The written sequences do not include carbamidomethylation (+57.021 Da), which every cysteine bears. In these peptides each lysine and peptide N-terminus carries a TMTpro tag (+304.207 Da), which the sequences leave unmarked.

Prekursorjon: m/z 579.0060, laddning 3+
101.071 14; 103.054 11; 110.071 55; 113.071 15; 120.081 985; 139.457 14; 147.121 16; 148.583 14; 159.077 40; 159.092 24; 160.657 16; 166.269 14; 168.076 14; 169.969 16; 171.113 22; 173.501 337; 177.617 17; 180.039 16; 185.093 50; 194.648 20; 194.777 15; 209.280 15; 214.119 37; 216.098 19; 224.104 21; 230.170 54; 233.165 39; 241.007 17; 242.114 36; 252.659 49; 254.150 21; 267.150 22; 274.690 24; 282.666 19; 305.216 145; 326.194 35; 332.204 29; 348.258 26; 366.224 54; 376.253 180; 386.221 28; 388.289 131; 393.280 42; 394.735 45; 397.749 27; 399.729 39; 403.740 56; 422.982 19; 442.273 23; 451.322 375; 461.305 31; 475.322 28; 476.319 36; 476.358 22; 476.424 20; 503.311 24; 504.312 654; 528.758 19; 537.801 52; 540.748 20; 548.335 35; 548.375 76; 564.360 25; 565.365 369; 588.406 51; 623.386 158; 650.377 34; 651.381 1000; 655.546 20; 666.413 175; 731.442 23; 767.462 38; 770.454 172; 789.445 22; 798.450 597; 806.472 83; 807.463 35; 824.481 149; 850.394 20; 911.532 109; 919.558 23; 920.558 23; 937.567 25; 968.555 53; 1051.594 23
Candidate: AQFFLGTTNK, probability 0.99
PTMs: only the fixed ones
Calculated mass: 1733.9962 Da
Precursor mass error: +0.0 ppm
Share of listed intensity explained: 74%
Protein: Armadillo repeat-containing protein 1 (Armc1, Q9D7A8)
Observed mass: 1733.996 Da
Order not fixed by the main ion series: none
Fragment assignments: 101.07 -> immonium Q | 120.08 -> immonium F | 159.08 -> GT internal | 171.11 -> LG internal | 216.10 -> TN internal | 305.22 -> whole tag | 348.26 -> a1 | 376.25 -> b1 | 403.74 -> y5-H2O^2+ | 451.32 -> y1 | 476.32 -> a2 | 504.31 -> b2 | 548.34 -> y2-NH3 | 565.37 -> y2 | 623.39 -> a3 | 651.38 -> b3 | 666.41 -> y3 | 767.46 -> y4 | 770.45 -> a4 | 798.45 -> b4 | 806.47 -> y5-H2O | 807.46 -> y5-NH3 | 824.48 -> y5 | 911.53 -> b5 | 919.56 -> y6-H2O | 920.56 -> y6-H2O isotope | 937.57 -> y6 | 968.56 -> b6 | 1051.59 -> b7-H2O

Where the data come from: organism=Mus musculus. Digested with trypsin. The instrument in this experiment was Orbitrap Fusion; ions were fragmented by HCD.